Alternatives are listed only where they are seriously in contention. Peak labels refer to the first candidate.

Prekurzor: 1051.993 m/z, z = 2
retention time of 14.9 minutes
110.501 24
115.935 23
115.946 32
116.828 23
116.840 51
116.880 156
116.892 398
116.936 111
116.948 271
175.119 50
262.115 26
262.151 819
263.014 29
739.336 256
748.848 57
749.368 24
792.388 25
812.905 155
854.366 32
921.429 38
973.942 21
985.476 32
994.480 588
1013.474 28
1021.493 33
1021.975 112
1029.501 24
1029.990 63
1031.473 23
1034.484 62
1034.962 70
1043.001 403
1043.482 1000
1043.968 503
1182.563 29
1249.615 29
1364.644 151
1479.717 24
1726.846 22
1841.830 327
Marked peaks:
precursor-17(2+) 1043.482
y2 262.151
y17(2+) 994.480
b16 1841.830
y6 739.336
y14(2+) 812.905
b12 1364.644
y1 175.119
b8 921.429
y7 854.366
y17-18(2+) 985.476
b11 1249.615
b7 792.388
Assignment: DAYEKGKETARDAYQDSR
Estimated probability: 99%
Theoretical neutral mass: 2101.9665 Da
Explained intensity: 57%
Backbone bonds with an ion: 8 of 17
Observed mass: 2101.971 Da
Residues whose order the peaks leave open: A2-E4, K5-K7, T9-R11, A13-D16

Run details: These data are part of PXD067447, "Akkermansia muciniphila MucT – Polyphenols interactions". Sample species: Akkermansia muciniphila ATCC BAA-835. Cleaved with trypsin. Mass spectrometer: Orbitrap Exploris 480. Fragmentation method: HCD.